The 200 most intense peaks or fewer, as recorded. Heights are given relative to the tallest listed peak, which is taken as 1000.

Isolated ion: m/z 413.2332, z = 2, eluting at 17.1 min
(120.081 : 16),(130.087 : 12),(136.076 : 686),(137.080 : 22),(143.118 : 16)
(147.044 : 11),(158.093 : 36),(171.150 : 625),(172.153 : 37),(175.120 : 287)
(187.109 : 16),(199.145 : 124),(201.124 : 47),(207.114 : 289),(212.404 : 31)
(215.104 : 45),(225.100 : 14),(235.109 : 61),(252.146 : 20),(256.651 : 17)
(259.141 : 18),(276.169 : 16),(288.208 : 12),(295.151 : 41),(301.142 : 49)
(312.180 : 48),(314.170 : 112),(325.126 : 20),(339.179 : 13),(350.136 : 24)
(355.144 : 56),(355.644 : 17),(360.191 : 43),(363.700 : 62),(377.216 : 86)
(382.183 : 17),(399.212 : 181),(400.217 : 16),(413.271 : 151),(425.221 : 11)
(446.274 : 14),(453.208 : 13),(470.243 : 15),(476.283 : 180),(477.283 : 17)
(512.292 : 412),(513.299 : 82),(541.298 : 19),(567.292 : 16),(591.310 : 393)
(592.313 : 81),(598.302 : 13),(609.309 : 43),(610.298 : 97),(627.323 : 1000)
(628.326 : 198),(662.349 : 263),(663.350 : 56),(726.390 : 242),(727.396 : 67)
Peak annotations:
158.09 y1-NH3
171.15 a2
172.15 a2 isotope
175.12 y1
187.11 VD-CO internal
199.15 b2
201.12 LS internal
215.10 VD internal
225.10 SH internal
256.65 y4++
295.15 y2-NH3
312.18 y2
314.17 b3
363.70 y6++
382.18 y3-NH3
399.21 y3
400.22 y3 isotope
453.21 DLSH internal
512.29 y4
513.30 y4 isotope
609.31 y5-H2O
610.30 y5-NH3
627.32 y5
628.33 y5 isotope
726.39 y6
727.40 y6 isotope
ID: VVDLSHR - confident, 99%
Modifications: none; Precursor error: +1.7 ppm; Matched intensity: 59%; Source protein: Acetolactate synthase small subunit (ilvN, Q57CB9); Position in protein: 95-101; Protein's organism: Brucella abortus; Measured neutral mass: 824.452 Da
Looks chimeric with: YADVTTR/2 at m/z 413.21, with b2 235.11, y2 276.17, b3 350.14, y3 377.22, y4 476.28, y5 591.31, y6 662.35

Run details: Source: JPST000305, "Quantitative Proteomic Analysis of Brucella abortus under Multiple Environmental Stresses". The analysed material came from Brucella abortus. Experimental condition: strain: 104-M; material: cells. Proteolysis was carried out with trypsin. The instrument used was Q Exactive.